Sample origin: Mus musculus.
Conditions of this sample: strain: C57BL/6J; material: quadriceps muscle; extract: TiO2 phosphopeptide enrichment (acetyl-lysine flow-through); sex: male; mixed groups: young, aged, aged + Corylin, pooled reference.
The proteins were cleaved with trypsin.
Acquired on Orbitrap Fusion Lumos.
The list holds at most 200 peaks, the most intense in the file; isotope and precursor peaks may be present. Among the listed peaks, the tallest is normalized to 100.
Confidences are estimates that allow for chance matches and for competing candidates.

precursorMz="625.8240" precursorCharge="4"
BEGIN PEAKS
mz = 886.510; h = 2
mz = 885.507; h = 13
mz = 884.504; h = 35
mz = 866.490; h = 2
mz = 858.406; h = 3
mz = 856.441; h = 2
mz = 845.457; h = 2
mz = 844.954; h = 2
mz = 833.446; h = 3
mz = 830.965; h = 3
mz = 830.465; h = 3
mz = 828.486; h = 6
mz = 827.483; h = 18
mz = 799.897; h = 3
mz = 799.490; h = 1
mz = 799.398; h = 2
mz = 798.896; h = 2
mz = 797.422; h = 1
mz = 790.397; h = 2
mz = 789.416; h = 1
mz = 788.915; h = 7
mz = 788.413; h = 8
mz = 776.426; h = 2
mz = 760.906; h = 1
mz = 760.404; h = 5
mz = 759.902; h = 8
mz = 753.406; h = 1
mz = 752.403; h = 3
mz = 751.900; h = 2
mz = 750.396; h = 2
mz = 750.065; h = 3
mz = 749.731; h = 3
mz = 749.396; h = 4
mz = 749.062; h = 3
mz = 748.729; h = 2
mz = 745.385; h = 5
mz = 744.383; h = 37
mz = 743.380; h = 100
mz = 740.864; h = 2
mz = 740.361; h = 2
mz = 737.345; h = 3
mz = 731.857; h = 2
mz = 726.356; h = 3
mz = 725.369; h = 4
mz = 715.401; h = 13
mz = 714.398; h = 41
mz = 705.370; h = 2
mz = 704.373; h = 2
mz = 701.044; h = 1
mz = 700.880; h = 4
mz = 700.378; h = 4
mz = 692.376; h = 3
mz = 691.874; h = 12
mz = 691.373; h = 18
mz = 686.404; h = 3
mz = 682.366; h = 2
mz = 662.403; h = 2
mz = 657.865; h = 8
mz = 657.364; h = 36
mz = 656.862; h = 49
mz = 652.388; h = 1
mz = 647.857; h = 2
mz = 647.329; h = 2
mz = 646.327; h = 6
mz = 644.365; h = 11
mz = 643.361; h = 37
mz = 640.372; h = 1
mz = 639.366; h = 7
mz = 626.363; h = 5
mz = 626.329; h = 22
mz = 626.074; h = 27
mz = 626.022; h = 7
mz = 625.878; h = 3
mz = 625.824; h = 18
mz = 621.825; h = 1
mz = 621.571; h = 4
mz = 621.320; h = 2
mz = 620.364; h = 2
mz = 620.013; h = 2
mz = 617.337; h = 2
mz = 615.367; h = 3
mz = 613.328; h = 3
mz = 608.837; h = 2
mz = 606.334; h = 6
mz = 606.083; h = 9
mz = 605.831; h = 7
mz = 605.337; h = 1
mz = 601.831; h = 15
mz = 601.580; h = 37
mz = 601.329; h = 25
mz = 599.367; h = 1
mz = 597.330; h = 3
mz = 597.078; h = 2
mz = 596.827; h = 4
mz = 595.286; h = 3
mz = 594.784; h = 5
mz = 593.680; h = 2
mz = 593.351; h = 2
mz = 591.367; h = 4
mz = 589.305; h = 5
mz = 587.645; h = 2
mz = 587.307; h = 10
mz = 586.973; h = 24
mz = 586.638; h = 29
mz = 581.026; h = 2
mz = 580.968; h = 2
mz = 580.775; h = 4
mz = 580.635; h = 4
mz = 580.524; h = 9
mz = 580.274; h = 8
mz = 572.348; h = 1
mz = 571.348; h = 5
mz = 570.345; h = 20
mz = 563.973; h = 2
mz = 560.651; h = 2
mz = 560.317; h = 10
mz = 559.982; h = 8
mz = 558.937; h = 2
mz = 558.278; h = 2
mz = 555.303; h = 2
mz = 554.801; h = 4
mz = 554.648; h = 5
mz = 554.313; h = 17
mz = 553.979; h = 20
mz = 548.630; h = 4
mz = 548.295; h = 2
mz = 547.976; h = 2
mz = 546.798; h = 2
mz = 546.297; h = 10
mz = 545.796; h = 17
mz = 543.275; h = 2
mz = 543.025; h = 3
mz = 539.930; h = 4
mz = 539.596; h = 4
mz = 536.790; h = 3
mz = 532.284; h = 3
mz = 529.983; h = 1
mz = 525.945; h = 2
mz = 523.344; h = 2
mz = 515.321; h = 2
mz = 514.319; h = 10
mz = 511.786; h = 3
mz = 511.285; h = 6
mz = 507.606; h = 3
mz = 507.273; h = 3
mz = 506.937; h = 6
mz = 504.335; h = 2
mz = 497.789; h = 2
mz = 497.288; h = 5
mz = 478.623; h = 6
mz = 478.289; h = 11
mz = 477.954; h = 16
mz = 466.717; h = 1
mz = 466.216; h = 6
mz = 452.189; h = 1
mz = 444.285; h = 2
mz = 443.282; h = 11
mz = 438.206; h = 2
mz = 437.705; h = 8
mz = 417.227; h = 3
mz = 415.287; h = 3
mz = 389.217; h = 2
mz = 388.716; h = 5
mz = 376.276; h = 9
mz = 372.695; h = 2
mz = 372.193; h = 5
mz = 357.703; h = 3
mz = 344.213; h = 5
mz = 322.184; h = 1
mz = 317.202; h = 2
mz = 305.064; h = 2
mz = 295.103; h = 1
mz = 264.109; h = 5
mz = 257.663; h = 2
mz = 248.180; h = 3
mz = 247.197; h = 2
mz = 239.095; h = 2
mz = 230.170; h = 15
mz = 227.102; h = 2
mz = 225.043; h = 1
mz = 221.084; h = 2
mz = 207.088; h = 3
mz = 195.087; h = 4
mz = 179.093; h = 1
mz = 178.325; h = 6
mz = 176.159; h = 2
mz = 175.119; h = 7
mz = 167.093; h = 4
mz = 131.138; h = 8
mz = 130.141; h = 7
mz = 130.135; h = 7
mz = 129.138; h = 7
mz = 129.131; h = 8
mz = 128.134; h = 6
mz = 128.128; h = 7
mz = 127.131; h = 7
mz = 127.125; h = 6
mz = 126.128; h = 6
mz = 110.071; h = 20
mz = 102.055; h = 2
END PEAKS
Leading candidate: [+229.1629]-NVAEALGHS[+79.9663]PK[+229.1629]DPGGGGGSVR (99%)
Matched intensity: 72% | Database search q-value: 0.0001 | Source protein: Interferon regulatory factor 2-binding protein 1 (Irf2bp1, Q8R3Y8) | Species: Mus musculus | Precursor neutral mass: 2499.267 Da
Annotated peaks: y9 at 743.380, y12(2+) at 656.862, b5 at 714.398, b4 at 643.361, y9 iso1 at 744.383, p-H3PO4(4+) iso1 at 601.580, y12(2+) iso1 at 657.364, b7 at 884.504, b12(3+) at 586.638, p(4+) iso1 at 626.074, p-H3PO4(4+) at 601.329, b12(3+) iso1 at 586.973, p(4+) iso2 at 626.329, internal PK[+229.1629]D at 570.345, imm(H) at 110.071, y13-H3PO4(2+) at 691.373, p(4+) at 625.824, b6 at 827.483, b9-H3PO4(2+) at 545.796, p-H3PO4(4+) iso2 at 601.831, tag ion at 230.170, b7 iso1 at 885.507, b5 iso1 at 715.401, y13-H3PO4(2+) iso1 at 691.874, b2 at 443.282, b4 iso1 at 644.365, b3 at 514.319, b12(3+) iso2 at 587.307, b9-H3PO4(2+) iso1 at 546.297, y12(2+) iso2 at 657.865, reporter at 131.138, y15-H3PO4(2+) at 788.413, y14-H3PO4(2+) at 759.902, reporter at 129.131, reporter at 130.141, reporter at 129.138, reporter at 128.128, y1 at 175.119, y15-H3PO4(2+) iso1 at 788.915, reporter at 127.131, reporter at 130.135, b6 iso1 at 828.486, y8 at 646.327, reporter at 126.128, reporter at 127.125, reporter at 128.134, b8(2+) at 511.285, y7 at 589.305, b1 at 344.213, b9(2+) at 594.784, y14-H3PO4(2+) iso1 at 760.404, internal PK[+229.1629]D iso1 at 571.348, b3-NH3 at 497.288, y9 iso2 at 745.385, y9(2+) at 372.193, internal GH-CO at 167.093, p-NH3(4+) at 621.571, b11(3+) iso1 at 548.630, y14(3+) at 539.596, y9-H2O at 725.369, internal GH at 195.087, y14(3+) iso1 at 539.930, a5 at 686.404, a2 at 415.287, b12-H3PO4(2+) at 830.465, y6 at 532.284, b9(2+) iso1 at 595.286, y9-NH3 at 726.356, b12-H3PO4(2+) iso1 at 830.965, y13-H3PO4(2+) iso2 at 692.376, y10 at 858.406, a4 at 615.367, internal S[+79.9663]PK[+229.1629]D at 737.345, b8(2+) iso1 at 511.786, b7 iso2 at 886.510, imm(E) at 102.055, p-H2O(4+) at 621.320, y13(2+) at 740.361, y9(2+) iso1 at 372.695, b2 iso1 at 444.285, b3 iso1 at 515.321, b11(3+) at 548.295, y16-H3PO4(2+) iso1 at 845.457, b9-H3PO4(2+) iso2 at 546.798, y8 iso1 at 647.329, b12(3+) iso3 at 587.645, y13(2+) iso1 at 740.864, y12-H2O(2+) at 647.857, b7-H2O at 866.490, y16-H3PO4(2+) at 844.954, internal HS[+79.9663] at 305.064, y14-H3PO4(2+) iso2 at 760.906, y15-H3PO4(2+) iso2 at 789.416, p-NH3(4+) iso1 at 621.825, a6 at 799.490, internal PK[+229.1629]D iso2 at 572.348